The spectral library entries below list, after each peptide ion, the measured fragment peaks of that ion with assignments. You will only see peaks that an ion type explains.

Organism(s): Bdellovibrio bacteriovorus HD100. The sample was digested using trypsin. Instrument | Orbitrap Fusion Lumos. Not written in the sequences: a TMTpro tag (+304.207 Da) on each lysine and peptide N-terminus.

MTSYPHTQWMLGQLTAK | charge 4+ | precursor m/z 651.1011
299.172 6 LGQ internal
305.214 10 cleaved tag
436.255 7 b1
451.319 100 y1
511.257 12 b6++
522.357 83 y2
552.776 10 b7-H2O++
553.280 12 b7-H2O++ M+1
561.784 19 b7++
616.805 24 b8-H2O++
617.307 24 b8-H2O++ M+1
623.403 73 y3
625.811 46 b8++
626.312 58 b8++ M+1
718.850 47 b9++
719.352 73 b9++ M+1
784.370 33 b10++
787.396 29 b4
840.916 12 b11++
841.414 17 b11++ M+1
869.422 10 b12++
869.924 20 b12++ M+1
933.451 6 b13++
933.956 14 b13++ M+1
1021.513 5 b6
How sure: high

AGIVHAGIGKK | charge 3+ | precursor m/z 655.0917
305.214 22 cleaved tag
376.251 32 b1
391.745 18 b5++
433.272 34 b2
451.319 35 y1
455.774 18 b7++
470.824 21 y3++
518.361 22 a3
546.356 73 b3
555.878 30 y5++
591.395 38 y6++
645.425 100 b4
659.925 29 y7++
660.427 33 y7++ M+1
709.462 16 y8++
709.961 21 y8++ M+1
754.488 16 a5
782.483 46 b5
794.513 12 y10++
795.016 14 y10++ M+1
853.522 24 b6
940.643 35 y3
1110.748 32 y5
1181.785 21 y6
1318.844 15 y7
How sure: high

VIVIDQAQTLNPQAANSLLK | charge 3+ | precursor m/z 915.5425
212.103 14 NP internal
226.119 25 PQ internal
244.092 14 DQ internal
297.155 27 PQA internal
357.177 9 IDQ internal
368.192 12 PQAA internal
404.282 32 b1
451.320 85 y1
517.366 45 b2
564.403 71 y2
614.862 11 y9-NH3++
616.435 100 b3
623.376 19 y9++
677.488 31 y3
729.518 77 b4
764.521 31 y4
844.546 54 b5
878.562 35 y5
949.600 30 y6
972.603 37 b6
1020.637 30 y7
1043.641 54 b7
1171.699 22 b8
1228.732 9 y9-NH3
1245.750 41 y9
1254.738 11 b9-H2O
1272.749 8 b9
1359.784 8 y10
1367.824 8 b10-H2O
1499.880 13 b11
How sure: high

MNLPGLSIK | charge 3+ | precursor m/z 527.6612
155.081 19 PG internal
201.123 5 LS internal
268.165 8 LPG internal
305.214 9 cleaved tag
355.197 4 PGLS internal
436.254 26 b1
451.319 100 y1
459.801 5 y6++
522.302 8 a2
550.297 90 b2
564.403 23 y2
635.386 25 a3
651.435 49 y3
663.380 87 b3
764.520 5 y4
789.457 4 a5
817.454 47 b5
821.539 8 y5
918.592 4 y6
930.536 3 b6
999.564 7 b7-H2O
1017.574 3 b7
How sure: high